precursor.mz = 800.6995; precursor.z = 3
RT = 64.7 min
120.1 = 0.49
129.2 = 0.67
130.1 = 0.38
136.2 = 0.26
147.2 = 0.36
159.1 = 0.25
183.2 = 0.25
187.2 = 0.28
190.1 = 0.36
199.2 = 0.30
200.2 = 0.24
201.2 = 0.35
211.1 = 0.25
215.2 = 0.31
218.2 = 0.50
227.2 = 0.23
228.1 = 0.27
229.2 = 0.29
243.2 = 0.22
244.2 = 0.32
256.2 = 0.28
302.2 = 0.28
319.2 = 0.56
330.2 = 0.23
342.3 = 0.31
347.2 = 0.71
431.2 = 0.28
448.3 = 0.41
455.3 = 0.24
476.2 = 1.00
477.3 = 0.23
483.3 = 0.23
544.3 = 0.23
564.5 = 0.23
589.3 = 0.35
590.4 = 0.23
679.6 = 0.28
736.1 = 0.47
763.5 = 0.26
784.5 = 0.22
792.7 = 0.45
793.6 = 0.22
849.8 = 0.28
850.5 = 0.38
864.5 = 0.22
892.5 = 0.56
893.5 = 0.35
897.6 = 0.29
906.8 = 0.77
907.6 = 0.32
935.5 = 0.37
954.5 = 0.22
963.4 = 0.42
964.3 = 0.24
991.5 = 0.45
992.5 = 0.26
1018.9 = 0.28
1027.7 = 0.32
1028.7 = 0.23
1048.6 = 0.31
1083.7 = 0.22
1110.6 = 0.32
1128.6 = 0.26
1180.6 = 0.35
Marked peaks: 147.2 -> y1 +K, 218.2 -> y2 +A, 448.3 -> y4 +TE, 763.5 -> y7 +AED, 892.5 -> y8 +E, 991.5 -> y9 +V, 1128.6 -> y10 +H, 679.6 -> y12++ +DN, 736.1 -> y13++ +L, 792.7 -> y14++ +L, 849.8 -> y15++ +D, 906.8 -> y16++ +L, 963.4 -> y17++ +I, 476.2 -> b3 +[+57.0215]-C[+57.0215]EE, 589.3 -> b4 +I, 129.2 -> y1-H2O, 330.2 -> y3-NH3, 431.2 -> y4-NH3, 897.6 -> y16-H2O++, 190.1 -> a1, 319.2 -> a2, 347.2 -> b2 or y3, 1027.7 -> y18++ or b17++, 477.3 -> b3 iso1, 893.5 -> y8 iso1, 992.5 -> y9 iso1
Candidate peptides:
1. [+57.0215]-C[+57.0215]EEILDLLDNHVEAEDTEAK	medium
2. C[+57.0215]E[+57.0215]EILDLLDNHVEAEDTEAK	very low
The peaks do not settle the modification site.

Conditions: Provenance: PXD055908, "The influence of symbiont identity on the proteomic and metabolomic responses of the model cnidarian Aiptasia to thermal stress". In terms of species, the sample is from Exaiptasia diaphana. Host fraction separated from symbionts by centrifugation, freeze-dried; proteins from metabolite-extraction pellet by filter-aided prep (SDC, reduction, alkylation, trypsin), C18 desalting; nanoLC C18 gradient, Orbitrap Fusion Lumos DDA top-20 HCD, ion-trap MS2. Sample details: material: host tissue fraction (symbionts removed). Enzyme used for proteolysis: trypsin. The mass spectrometer used was Orbitrap Fusion Lumos, with HCD as the fragmentation method. Low-resolution MS/MS; allow 0.5 m/z on fragment masses.